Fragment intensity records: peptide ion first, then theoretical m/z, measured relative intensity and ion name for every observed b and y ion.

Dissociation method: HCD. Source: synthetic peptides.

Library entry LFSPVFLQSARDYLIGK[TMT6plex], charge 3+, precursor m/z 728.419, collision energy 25
```
261.160:387 (b2)
273.694:65 (y3^2+)
348.192:194 (b3)
376.276:161 (y1)
433.297:677 (y2)
544.313:32 (b5)
546.381:484 (y3)
582.851:32 (y8^2+)
626.367:161 (y9^2+)
659.465:97 (y4)
690.396:258 (y10^2+)
691.381:129 (b6)
746.938:290 (y11^2+)
762.896:65 (b13^2+)
804.465:32 (b7)
819.438:32 (b14^2+)
820.472:548 (y12^2+)
870.006:129 (y13^2+)
918.533:871 (y14^2+)
962.049:1000 (y15^2+)
1035.583:97 (y16^2+)
```

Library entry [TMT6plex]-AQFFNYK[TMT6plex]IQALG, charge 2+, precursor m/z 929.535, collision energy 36
```
301.207:350 (b1)
429.266:410 (b2)
576.334:250 (b3)
679.387:810 (b7^2+)
723.403:170 (b4)
735.929:450 (b8^2+)
799.958:1000 (b9^2+)
835.477:620 (b10^2+)
837.446:340 (b5)
858.561:130 (y6)
892.019:250 (b11^2+)
1000.509:270 (b6)
1021.624:120 (y7)
1135.667:120 (y8)
1282.736:130 (y9)
1357.767:60 (b7)
1429.804:90 (y10)
1470.851:50 (b8)
1557.863:70 (y11)
```

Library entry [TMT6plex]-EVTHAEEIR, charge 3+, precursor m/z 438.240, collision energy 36
```
175.119:300 (y1)
288.203:560 (y2)
348.698:310 (b4^2+)
359.213:510 (b1)
377.696:150 (y6^2+)
384.216:80 (b5^2+)
417.246:180 (y3)
428.220:20 (y7^2+)
448.737:120 (b6^2+)
458.281:620 (b2)
477.754:20 (y8^2+)
513.259:70 (b7^2+)
546.288:410 (y4)
559.329:970 (b3)
617.325:1000 (y5)
696.388:30 (b4)
754.384:130 (y6)
855.432:50 (y7)
954.500:20 (y8)
```

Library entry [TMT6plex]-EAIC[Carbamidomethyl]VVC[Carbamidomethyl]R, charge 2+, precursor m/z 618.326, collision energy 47
```
175.119:920 (y1)
335.150:200 (y2)
347.162:20 (y5^2+)
359.213:670 (b1)
430.250:1000 (b2)
434.218:100 (y3)
533.286:80 (y4)
543.334:910 (b3)
693.317:90 (y5)
703.365:690 (b4)
802.433:130 (b5)
806.401:40 (y6)
877.438:150 (y7)
901.501:20 (b6)
```

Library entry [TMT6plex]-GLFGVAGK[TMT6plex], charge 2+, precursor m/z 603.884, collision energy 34
```
287.192:450 (b1)
376.276:190 (y1)
400.276:990 (b2)
433.297:640 (y2)
504.334:1000 (y3)
547.344:700 (b3)
660.424:980 (y5)
703.434:610 (b5)
774.471:360 (b6)
807.493:790 (y6)
831.493:110 (b7)
920.577:130 (y7)
```

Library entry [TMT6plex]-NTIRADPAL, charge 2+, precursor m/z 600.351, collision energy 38
```
300.192:30 (y3)
344.213:10 (b1)
357.727:40 (b4^2+)
428.748:10 (y8^2+)
445.261:30 (b2)
450.759:1000 (b6^2+)
499.285:10 (b7^2+)
534.804:20 (b8^2+)
558.345:20 (b3)
900.510:10 (b6)
```

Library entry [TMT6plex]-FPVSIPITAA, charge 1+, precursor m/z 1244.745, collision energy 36
```
262.140:50 (y3)
377.239:770 (b1)
472.277:70 (y5)
474.291:120 (b2)
573.360:310 (b3)
660.392:1000 (b4)
773.476:260 (b5)
870.529:40 (b6)
983.613:30 (b7)
1084.660:30 (b8)
```

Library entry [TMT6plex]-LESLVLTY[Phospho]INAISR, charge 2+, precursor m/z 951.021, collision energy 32
```
175.119:400 (y1)
262.151:440 (y2)
343.254:720 (b1)
375.235:200 (y3)
446.272:220 (y4)
472.297:790 (b2)
559.329:450 (b3)
560.315:240 (y5)
672.413:760 (b4)
673.399:230 (y6)
771.481:1000 (b5)
884.565:560 (b6)
916.429:160 (y7)
985.613:180 (b7)
1017.477:360 (y8)
1130.561:650 (y9)
1228.643:90 (b8)
1229.629:410 (y10)
1341.727:80 (b9)
1342.713:190 (y11)
1429.745:300 (y12)
1455.770:70 (b10)
1526.807:70 (b11)
1558.788:140 (y13)
1639.891:70 (b12)
1726.923:50 (b13)
```

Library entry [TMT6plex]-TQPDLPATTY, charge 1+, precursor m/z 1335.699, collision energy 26
```
331.218:50 (b1)
459.276:340 (b2)
552.266:120 (y5)
665.350:30 (y6)
671.356:920 (b4)
784.440:1000 (b5)
877.430:180 (y8)
881.493:60 (b6)
952.530:190 (b7)
1005.489:60 (y9)
1053.578:200 (b8)
1154.625:200 (b9)
```

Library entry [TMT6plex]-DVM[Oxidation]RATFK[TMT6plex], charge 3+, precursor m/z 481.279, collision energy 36
```
262.176:82 (y2^2+)
312.700:41 (y3^2+)
345.197:619 (b1)
374.205:103 (b4^2+)
376.276:917 (y1)
409.723:10 (b5^2+)
426.269:134 (y5^2+)
444.266:526 (b2)
523.344:1000 (y2)
549.321:155 (y7^2+)
591.301:82 (b3)
624.392:629 (y3)
695.429:546 (y4)
```